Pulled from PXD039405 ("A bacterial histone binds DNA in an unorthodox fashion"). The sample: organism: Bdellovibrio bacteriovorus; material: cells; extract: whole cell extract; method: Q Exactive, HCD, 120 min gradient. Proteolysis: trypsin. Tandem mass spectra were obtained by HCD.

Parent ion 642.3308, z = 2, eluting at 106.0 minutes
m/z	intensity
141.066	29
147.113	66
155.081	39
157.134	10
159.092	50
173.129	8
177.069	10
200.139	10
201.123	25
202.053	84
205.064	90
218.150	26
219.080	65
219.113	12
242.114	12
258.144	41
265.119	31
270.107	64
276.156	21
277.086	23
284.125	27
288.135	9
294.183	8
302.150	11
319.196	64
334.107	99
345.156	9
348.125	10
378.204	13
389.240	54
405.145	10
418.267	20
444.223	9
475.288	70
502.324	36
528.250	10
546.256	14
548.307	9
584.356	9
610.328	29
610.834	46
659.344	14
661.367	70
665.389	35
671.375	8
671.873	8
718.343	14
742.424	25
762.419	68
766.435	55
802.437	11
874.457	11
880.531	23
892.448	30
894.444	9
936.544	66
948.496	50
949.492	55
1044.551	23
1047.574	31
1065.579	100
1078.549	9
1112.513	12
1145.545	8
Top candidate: AM(+15.99)EGLTYLLEK
ID confidence: 99%
Mods: oxidation on M2
Molecular formula: C57H94N12O19S
Precursor mass error: -0.7 ppm
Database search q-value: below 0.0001
Taxon: Bdellovibrio bacteriovorus
Peak identities: 147.113 y1, 155.081 b2-CH4SO, 219.080 b2, 258.144 y2-H2O, 276.156 y2, 284.125 b3-CH4SO, 334.107 internal M(+15.99)EG, 348.125 b3, 378.204 internal LTY, 389.240 y3, 405.145 b4, 502.324 y4, 665.389 y5, 718.343 b7-CH4SO, 766.435 y6, 936.544 y8, 1047.574 y9-H2O, 1065.579 y9